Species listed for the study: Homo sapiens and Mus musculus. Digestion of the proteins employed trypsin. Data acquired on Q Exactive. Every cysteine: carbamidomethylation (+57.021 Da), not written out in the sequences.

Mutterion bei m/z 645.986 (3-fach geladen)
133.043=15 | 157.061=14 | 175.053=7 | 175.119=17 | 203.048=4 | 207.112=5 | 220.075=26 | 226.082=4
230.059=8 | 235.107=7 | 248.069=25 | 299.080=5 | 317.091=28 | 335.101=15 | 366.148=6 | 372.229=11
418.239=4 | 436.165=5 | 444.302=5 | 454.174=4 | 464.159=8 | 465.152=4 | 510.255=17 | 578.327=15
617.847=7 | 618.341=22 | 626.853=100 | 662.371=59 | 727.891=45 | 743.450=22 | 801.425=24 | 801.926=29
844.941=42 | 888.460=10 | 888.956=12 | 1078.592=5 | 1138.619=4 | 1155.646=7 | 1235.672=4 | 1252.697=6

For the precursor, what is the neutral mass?
The calculation (m/z − 1.00728) × 3 returns 1934.936 Da.

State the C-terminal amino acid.
R (arginine).

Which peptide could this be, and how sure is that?
CSSFMAPPVTDLGELRR (confidence 99%)

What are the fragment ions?
133.043 is a1, 175.119 is y1, 207.112 is internal SF-CO, 220.075 is a2, 230.059 is b2-H2O, 235.107 is internal SF, 248.069 is b2, 317.091 is b3-H2O, 335.101 is b3, 366.148 is internal SFM, 372.229 is y6(2+), 444.302 is y3, 464.159 is b4-H2O, 510.255 is internal PPVTD, 578.327 is y10(2+), 617.847 is y11-H2O(2+), 618.341 is y11-NH3(2+), 626.853 is y11(2+), 662.371 is y12(2+), 727.891 is y13(2+), 743.450 is y6, 801.425 is y14(2+), 801.926 is y14(2+) 13C, 844.941 is y15(2+), 888.460 is y16(2+), 888.956 is y16(2+) 13C, 1138.619 is y10-NH3, 1155.646 is y10, 1235.672 is y11-NH3, 1252.697 is y11

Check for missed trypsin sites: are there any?
The sequence shows 1: after R16.

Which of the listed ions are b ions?
b2 and b3.

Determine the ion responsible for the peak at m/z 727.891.
The ion y13(2+) gives the peak at m/z 727.891; it corresponds to the last 13 residues (MAPPVTDLGELRR), charge 2+.

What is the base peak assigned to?
Ion y11(2+) is the peak at m/z 626.853: the last 11 residues (PPVTDLGELRR), charge 2+.